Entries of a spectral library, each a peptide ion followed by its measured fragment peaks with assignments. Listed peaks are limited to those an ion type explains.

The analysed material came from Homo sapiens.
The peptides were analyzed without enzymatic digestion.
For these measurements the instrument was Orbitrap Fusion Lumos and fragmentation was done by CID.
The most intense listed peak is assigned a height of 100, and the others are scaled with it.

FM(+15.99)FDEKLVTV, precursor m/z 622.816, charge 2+
201.123(2) = y2-H2O
219.134(26) = y2
295.110(13) = b2
442.181(1) = b3
442.303(8) = internal KLVT
513.753(6) = b8++
555.270(22) = b9-H2O++
557.207(8) = b4
564.275(28) = b9++
590.815(6) = parent-CH4SO++
686.251(16) = b5
688.427(2) = y6
803.453(7) = y7
814.343(2) = b6
927.430(12) = b7
932.508(2) = y8-H2O
950.520(41) = y8
962.497(2) = b8-CH4SO
1026.496(100) = b8
1127.547(6) = b9
Estimated probability: 99%

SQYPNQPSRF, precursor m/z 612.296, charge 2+
216.097(23) = b2
322.187(5) = y2
379.161(38) = b3
504.747(42) = y8++
506.270(56) = y4
521.243(5) = b9-NH3++
529.754(34) = b9++
718.315(30) = b6
748.378(5) = y6
845.426(100) = y7
1008.490(55) = y8
Estimated probability: 99%

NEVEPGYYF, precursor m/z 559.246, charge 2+
166.086(8) = y1
244.093(6) = b2
329.149(42) = y2
343.160(9) = b3
472.203(80) = b4
646.287(100) = y5
775.326(5) = y6
789.342(53) = b7
952.403(29) = b8
Estimated probability: 99%